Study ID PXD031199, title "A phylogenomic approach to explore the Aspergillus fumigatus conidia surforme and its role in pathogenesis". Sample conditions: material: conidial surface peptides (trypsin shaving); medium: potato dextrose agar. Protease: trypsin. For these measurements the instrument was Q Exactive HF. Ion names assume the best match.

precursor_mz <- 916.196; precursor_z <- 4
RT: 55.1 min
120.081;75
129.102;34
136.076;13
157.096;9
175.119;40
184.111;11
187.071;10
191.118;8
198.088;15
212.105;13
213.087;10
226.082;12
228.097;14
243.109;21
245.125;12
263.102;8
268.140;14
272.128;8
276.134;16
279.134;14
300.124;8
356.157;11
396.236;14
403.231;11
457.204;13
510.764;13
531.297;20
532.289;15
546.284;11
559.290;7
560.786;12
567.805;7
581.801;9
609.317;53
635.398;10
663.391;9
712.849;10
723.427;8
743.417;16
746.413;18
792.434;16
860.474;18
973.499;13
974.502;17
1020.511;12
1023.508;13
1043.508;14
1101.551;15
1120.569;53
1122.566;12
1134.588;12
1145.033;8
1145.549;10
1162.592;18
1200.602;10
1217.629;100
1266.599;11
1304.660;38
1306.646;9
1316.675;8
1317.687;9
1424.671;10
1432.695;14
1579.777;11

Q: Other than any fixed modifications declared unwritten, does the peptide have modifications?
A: Yes. On the peptide: cyclisation to pyroglutamate on the N-terminus.

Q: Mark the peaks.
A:
| m/z | ion |
|---|---|
| 175.119 | y1 +R |
| 403.231 | y3 +LD |
| 531.297 | y4 +Q |
| 746.413 | y6 +SK |
| 860.474 | y7 +N |
| 1023.508 | y8 +Y |
| 1120.569 | y9 +P |
| 560.786 | y9++ |
| 1217.629 | y10 +P |
| 609.317 | y10++ |
| 1304.660 | y11 +S |
| 1432.695 | y12 +Q |
| 1579.777 | y13 +F |
| 268.140 | b2 +[Gln->pyro-Glu]-QR |
| 396.236 | b3 +K |
| 184.111 | b5+++ +PG |
| 663.391 | b6 +I |
| 792.434 | b7 +E |
| 1020.511 | b10 +GGN |
| 510.764 | b10++ |
| 546.284 | b11++ +A |
| 1162.592 | b12 +A |
| 581.801 | b12++ |
| 1424.671 | b14 +FD |
| 712.849 | b14++ |
| 1200.602 | y10-NH3 |
| 532.289 | b5-H2O |
| 1145.549 | b12-NH3 |
| 635.398 | a6 |
| 187.071 | internal-EG |
| 243.109 | internal-GNA |
| 263.102 | internal-FD |
| 276.134 | internal-FQ |
| 120.081 | immonium F |
| 136.076 | immonium Y |

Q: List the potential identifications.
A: [Gln->pyro-Glu]-QRKPGIEGGNAAFDSGGEGTGLFQSPPYNSKQLDR
Probability: 0.99

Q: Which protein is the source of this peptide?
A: Galactose oxydase, putative (NFIA_028120, A1DD28, Neosartorya fischeri), residues 33 to 67.

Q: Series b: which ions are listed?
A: b2, b3, b5, b6, b7, b10, b11, b12 and b14.